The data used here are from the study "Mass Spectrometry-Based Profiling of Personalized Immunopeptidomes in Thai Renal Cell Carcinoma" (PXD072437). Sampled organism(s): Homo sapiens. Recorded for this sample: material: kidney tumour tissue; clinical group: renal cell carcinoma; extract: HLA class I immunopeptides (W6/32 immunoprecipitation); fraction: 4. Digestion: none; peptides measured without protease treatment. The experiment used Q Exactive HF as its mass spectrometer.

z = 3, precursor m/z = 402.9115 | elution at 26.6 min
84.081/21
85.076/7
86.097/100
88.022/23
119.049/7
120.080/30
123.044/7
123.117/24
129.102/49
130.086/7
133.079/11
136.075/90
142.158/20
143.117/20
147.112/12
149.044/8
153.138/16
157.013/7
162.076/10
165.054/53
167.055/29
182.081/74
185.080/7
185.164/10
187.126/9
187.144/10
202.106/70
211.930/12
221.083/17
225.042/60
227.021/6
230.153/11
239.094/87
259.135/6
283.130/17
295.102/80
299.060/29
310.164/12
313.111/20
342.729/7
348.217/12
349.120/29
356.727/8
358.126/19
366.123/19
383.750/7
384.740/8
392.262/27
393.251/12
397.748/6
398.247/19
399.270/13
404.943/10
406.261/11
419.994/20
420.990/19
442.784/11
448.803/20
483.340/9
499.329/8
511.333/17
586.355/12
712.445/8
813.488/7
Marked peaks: 182.081 = y1 | 283.130 = y2 | 712.445 = b6 | 356.727 = b6²⁺ | 406.261 = b7²⁺ | 348.217 = b6-NH3²⁺ | 397.748 = b7-NH3²⁺ | 84.081 = Imm-K-NH3 | 86.097 = Imm-L/I | 136.075 = Imm-Y
Candidates: {"SRLKNLVLTY": "highly likely"}
Modified residues: none
Monoisotopic mass: 1205.7132 Da
Share of listed intensity explained: 24%
Bond coverage: 4 of 9
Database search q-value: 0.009
From protein: Guanylate-binding protein 5 (GBP5, Q96PP8)
Location: 289-298
Measured neutral mass: 1205.713 Da
Residues the ladder does not order: S1-L6